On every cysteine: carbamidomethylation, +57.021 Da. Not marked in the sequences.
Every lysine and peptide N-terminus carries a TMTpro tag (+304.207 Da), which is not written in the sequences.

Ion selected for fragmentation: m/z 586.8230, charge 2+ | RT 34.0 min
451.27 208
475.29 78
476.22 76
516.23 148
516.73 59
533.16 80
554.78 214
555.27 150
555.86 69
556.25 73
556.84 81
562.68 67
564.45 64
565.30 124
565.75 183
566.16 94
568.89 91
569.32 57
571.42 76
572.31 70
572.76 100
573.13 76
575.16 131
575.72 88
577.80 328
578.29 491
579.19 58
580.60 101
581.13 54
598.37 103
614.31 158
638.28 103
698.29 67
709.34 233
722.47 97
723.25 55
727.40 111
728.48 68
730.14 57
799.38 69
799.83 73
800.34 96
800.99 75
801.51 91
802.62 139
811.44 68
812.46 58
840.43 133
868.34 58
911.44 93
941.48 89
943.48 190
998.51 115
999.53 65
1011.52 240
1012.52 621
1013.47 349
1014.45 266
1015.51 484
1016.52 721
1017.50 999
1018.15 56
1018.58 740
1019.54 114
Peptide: GIYAMASR [90%]
Mods: only the fixed ones; Error: -2.5 ppm; Cleavages seen: 7 of 7; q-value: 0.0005; Protein: Kinesin-like protein KIF2C (KIF2C, Q99661); Protein positions: 372-379; Species: Homo sapiens; Observed mass: 1171.631 Da; Order not fixed by the main ion series: none
Annotated peaks: 475.29 (b2) | 577.80 (prec-H2O++) | 638.28 (b3) | 698.29 (y6) | 709.34 (b4) | 811.44 (y7) | 840.43 (b5) | 911.44 (b6) | 998.51 (b7) | 999.53 (b7 isotope)

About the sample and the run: The sample originates from Homo sapiens. Sample conditions: strain: Ramos; material: cells; extract: streptavidin enrichment of probe-labelled proteins (protein-directed ABPP); method: TMT multiplex, MS3, Orbitrap; multiplexed conditions: DMSO or competitors FWG-1A, FWG-1B, FWG-2A, FWG-2B (50 µM, 3 h) followed by alkyne probes FWG-3A, FWG-3B, FWG-4A, FWG-4B (10 µM, 1 h); fraction: 09. Enzyme used for proteolysis: trypsin. Fragmentation | CID. Fragments were measured at unit resolution, so match them within 0.5 m/z.